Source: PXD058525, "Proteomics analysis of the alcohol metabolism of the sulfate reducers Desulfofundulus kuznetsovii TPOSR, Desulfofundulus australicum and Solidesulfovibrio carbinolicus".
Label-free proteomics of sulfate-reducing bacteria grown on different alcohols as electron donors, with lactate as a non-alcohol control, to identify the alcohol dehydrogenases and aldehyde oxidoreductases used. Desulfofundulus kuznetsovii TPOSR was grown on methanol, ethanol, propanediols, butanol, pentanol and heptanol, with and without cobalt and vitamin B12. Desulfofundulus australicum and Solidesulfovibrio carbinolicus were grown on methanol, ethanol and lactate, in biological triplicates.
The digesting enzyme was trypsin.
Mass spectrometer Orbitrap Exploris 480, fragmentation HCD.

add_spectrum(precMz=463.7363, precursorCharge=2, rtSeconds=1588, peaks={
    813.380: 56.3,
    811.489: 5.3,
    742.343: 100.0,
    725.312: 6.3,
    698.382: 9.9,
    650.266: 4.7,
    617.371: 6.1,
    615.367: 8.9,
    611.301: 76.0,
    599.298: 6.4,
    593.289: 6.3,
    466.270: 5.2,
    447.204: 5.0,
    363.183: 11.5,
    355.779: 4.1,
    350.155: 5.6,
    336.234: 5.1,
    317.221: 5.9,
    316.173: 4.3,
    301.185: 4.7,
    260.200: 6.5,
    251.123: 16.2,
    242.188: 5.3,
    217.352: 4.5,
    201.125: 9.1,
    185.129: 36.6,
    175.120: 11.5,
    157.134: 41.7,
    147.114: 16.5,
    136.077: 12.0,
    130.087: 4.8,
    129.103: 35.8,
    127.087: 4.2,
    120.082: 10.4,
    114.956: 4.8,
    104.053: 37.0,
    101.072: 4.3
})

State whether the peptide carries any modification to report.
No, there is none to report.

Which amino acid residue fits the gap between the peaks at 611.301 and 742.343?
The residue mass of methionine (M) is 131.040, which matches the gap of 131.042.

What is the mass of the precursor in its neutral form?
Applying (m/z − 1.00728) × 2 yields 925.458 Da.

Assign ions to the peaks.
immonium M = 104.053, immonium F = 120.082, a2 = 157.134, y1 = 175.120, b2 = 185.129, b3 = 316.173, int AMF = 350.155, y3 = 363.183, y4-17 = 447.204, y5-18 = 593.289, y5 = 611.301, y6-17 = 725.312, y6 = 742.343, y7 = 813.380

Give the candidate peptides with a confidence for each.
LAMFTGMR (confident)

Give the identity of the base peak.
The signal at m/z 742.343 corresponds to y6, namely the last 6 residues (MFTGMR), charge 1+.

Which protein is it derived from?
Integrase (C3Y92_02500, A0A4P6HI33, Solidesulfovibrio carbinolicus), residues 225 to 232.

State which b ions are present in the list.
b2 and b3.

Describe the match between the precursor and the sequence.
Calculated m/z: 463.7330; error: +7.2 ppm.